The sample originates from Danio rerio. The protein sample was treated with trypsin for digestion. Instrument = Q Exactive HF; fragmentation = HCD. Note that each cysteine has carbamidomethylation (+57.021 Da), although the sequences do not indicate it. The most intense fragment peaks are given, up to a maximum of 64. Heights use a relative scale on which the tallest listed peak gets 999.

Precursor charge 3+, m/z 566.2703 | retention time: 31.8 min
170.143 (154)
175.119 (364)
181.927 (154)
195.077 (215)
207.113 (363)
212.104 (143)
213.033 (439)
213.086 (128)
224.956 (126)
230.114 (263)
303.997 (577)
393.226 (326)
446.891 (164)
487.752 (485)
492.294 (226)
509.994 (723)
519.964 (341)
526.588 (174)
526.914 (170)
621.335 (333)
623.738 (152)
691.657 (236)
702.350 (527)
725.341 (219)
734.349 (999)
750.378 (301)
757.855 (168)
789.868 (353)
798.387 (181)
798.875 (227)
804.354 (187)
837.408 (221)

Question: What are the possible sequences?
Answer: TQERPM[Oxidation]TSEEVFAR (confident)

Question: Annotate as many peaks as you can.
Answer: y(1) 175.119, b(2)-H2O 212.104, b(2)-NH3 213.086, b(2) 230.114, y(3) 393.226, y(11)+++ 446.891, y(4) 492.294, y(5) 621.335, y(12)-CH4SO++ 702.350, y(12)-H2O++ 725.341, y(12)++ 734.349, y(6) 750.378, y(13)-NH3++ 789.868, y(7) 837.408